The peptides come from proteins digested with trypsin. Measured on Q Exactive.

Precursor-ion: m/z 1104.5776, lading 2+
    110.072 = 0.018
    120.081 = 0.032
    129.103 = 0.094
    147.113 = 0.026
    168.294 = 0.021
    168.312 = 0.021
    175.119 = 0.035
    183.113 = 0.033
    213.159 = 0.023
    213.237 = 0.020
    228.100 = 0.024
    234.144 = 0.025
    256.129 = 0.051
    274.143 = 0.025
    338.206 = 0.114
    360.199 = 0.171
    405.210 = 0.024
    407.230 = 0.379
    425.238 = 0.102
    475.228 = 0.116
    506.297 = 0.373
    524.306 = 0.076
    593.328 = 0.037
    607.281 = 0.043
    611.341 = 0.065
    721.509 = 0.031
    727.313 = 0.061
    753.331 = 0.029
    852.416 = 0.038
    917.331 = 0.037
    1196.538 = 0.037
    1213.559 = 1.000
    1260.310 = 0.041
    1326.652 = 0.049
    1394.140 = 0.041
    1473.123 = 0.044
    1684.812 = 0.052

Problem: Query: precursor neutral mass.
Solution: 2207.141 Da, the result of (m/z minus 1.00728) times 2.

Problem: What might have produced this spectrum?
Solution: [Gln->pyro-Glu]-QIISVSASLIPFLEHDDANR (prob. 99%)

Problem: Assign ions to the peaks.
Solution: y1 175.119, y3 360.199, y4 475.228, y6 727.313, y10 1213.559, y10²⁺ 607.281, y11 1326.652, y15 1684.812, b3 338.206, b4 425.238, b5 524.306, b6 611.341, y10-NH3 1196.538, b4-H2O 407.230, b5-H2O 506.297, b6-H2O 593.328, immonium H 110.072, immonium F 120.081

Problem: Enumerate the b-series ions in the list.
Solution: b3, b4, b5 and b6.

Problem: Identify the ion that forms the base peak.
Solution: m/z 1213.559, ion y10, the last 10 residues (PFLEHDDANR), charge 1+.